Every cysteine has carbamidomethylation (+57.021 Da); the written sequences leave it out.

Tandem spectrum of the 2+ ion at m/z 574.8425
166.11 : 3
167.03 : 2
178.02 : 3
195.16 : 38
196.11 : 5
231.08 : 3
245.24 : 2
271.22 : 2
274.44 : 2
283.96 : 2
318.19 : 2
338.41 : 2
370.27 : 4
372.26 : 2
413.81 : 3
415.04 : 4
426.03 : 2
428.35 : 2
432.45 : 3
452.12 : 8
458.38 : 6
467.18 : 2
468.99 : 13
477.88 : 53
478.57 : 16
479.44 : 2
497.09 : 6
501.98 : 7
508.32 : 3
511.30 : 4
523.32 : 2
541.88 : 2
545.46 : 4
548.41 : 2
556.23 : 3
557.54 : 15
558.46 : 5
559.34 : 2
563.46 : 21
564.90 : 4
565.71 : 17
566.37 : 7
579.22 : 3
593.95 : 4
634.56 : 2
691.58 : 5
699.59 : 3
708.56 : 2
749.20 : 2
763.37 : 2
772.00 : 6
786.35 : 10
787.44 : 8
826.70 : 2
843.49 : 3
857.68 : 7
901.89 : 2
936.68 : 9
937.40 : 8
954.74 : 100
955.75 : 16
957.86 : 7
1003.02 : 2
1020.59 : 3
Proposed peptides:
1. GHPASIKPITK - 0.99
PTMs: none
Formula: C52H89N15O14
Calculated mass: 1147.6713 Da
Matched intensity: 60%
Bond coverage: 5 of 10
Neutral mass: 1147.670 Da
Peptide ends: one end was not made by the enzyme
Order not fixed by the main ion series: G1-H2, A4-S5, P8-K11
Ion assignments:
195.16 b2
432.45 b5-H2O
458.38 y4
468.99 y9-H2O^2+
477.88 y9^2+
545.46 b6-H2O
563.46 b6
565.71 p-H2O^2+
691.58 b7
699.59 y6
857.68 y8
936.68 y9-H2O
954.74 y9
955.75 y9 isotope

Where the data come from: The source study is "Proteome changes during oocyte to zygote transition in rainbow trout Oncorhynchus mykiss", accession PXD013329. Organism of origin: Oncorhynchus mykiss. Proteolysis was carried out with trypsin. Fragmentation: CID; instrument: LTQ Orbitrap Elite. MS2 resolution: low (0.5 m/z tolerance).